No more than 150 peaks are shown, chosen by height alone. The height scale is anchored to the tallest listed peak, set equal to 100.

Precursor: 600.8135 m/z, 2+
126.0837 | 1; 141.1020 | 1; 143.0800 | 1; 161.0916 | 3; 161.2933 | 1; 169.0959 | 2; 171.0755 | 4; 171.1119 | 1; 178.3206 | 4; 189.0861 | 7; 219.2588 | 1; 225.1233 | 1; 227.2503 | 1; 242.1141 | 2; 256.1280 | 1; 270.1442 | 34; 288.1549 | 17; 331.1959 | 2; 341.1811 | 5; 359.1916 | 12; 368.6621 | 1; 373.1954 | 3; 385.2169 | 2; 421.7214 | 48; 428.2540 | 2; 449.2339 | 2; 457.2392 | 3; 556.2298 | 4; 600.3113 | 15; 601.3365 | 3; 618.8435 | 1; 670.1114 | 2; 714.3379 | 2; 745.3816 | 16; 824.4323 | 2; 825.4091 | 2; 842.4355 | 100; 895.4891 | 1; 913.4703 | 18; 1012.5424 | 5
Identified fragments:
449.2339 → y4+
745.3816 → y7+
373.1954 → y7++
842.4355 → y8+
421.7214 → y8++
913.4703 → y9+
457.2392 → y9++
1012.5424 → y10+
189.0861 → b2+
288.1549 → b3+
359.1916 → b4+
825.4091 → y8-NH3+
171.0755 → b2-H2O+
270.1442 → b3-H2O+
341.1811 → b4-H2O+
161.0916 → a2+
331.1959 → a4+
141.1020 → int(AP-CO)
169.0959 → int(AP)
171.1119 → int(VA)
Proposed peptides: {"STVAPPAQNTSK": "90%"}
Molecular formula: C50H85N15O19 | Theoretical neutral mass: 1199.6146 Da | Matched intensity: 85% | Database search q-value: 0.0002 | Termini: one end was not made by the enzyme | Order not fixed by the main ion series: S1-T2, P6-Q8, N9-K12

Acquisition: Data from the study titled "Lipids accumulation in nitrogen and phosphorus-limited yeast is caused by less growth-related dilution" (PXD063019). Species listed for the study: Yarrowia lipolytica and Rhodotorula toruloides. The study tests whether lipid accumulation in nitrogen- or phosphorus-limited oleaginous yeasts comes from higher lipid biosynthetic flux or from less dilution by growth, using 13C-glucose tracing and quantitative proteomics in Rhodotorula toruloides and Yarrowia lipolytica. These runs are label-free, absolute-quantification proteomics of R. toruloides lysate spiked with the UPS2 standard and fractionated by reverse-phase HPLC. The sample: strain: IFO0880; material: cells; method: label-free data-dependent acquisition, Orbitrap Fusion Lumos. Proteolytic enzyme: trypsin. Ion dissociation was performed by HCD.